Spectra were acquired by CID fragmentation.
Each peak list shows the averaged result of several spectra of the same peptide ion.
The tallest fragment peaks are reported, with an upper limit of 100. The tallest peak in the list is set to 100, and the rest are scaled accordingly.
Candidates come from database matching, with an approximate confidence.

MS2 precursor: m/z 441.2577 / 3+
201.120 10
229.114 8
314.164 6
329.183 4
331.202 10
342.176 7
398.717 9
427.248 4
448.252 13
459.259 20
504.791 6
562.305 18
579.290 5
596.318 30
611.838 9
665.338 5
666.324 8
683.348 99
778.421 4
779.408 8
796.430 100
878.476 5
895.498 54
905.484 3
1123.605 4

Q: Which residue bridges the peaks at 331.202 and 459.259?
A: Observed 128.057, residue mass 128.059, matched to glutamine (Q).

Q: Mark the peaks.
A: 331.202 y3, 459.259 y4, 596.318 y5, 683.348 y6, 342.176 y6^2, 796.430 y7, 398.717 y7^2, 895.498 y8, 448.252 y8^2, 504.791 y9^2, 1123.605 y10, 562.305 y10^2, 611.838 y11^2, 314.164 b3, 427.248 b4, 579.290 y5-17, 665.338 y6-18, 666.324 y6-17, 778.421 y7-18, 779.408 y7-17, 878.476 y8-17, 201.120 int. LS, 229.114 int. DI

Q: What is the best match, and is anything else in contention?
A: VVDIVLSHQGVR
Match confidence: very strong, 99%

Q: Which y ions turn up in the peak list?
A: y3, y4, y5, y6, y7, y8, y9, y10 and y11.

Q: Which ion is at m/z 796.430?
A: At m/z 796.430: y7, corresponding to the last 7 residues (LSHQGVR), charge 1+.

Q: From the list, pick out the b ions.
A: b3 and b4.